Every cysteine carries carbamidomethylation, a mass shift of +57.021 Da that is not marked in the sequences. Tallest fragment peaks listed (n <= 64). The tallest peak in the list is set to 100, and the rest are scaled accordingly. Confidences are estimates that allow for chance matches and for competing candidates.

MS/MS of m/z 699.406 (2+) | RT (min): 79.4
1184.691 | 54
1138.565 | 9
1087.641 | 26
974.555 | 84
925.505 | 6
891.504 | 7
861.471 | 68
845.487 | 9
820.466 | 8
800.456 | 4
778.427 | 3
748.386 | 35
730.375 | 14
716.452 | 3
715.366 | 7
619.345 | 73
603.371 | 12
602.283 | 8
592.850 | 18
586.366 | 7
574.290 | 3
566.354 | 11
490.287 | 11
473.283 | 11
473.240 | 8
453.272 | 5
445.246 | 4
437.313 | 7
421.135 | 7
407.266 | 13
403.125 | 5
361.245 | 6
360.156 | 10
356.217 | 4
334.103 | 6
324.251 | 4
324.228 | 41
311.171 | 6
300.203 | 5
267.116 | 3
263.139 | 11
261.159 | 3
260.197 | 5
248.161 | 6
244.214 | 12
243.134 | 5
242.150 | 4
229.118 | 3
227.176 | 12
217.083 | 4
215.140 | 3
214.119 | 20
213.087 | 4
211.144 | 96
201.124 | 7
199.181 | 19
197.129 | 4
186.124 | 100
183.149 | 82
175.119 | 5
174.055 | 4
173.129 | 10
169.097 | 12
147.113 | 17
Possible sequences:
* NVPLIIEPDFIK (99%)
Modifications: none
Formula: C67H108N14O18
Calculated mass: 1396.7966 Da
Organism: Entamoeba histolytica
Observed mass: 1396.797 Da
Identified fragments:
147.113: y_1
260.197: y_2
407.266: y_3
619.345: y_5
748.386: y_6
861.471: y_7
974.555: y_8
1087.641: y_9
1184.691: y_10
592.850: y_10^2+
214.119: b_2
311.171: b_3
730.375: y_6-H2O
186.124: a_2
183.149: PL-CO internal
197.129: VP internal
199.181: LI-CO internal
211.144: PL internal
213.087: PD internal
215.140: IE-CO internal
227.176: LI internal
243.134: IE internal
261.159: FI internal
324.228: PLI internal
356.217: IIE internal
360.156: PDF internal
437.313: PLII internal
453.272: IIEP internal
473.240: PDFI internal
566.354: PLIIE internal

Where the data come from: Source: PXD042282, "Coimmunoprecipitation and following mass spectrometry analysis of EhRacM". The origin of the sample is Entamoeba histolytica HM-1:IMSS. Recorded for this sample: strain: HM-1:IMSS; material: trophozoites; genotype: HA-EhRacM overexpression; treatment: DSP crosslinking; medium: BIS medium; extract: anti-HA co-immunoprecipitation eluate. Digestion was done with trypsin. The instrument in this experiment was Orbitrap Fusion Lumos.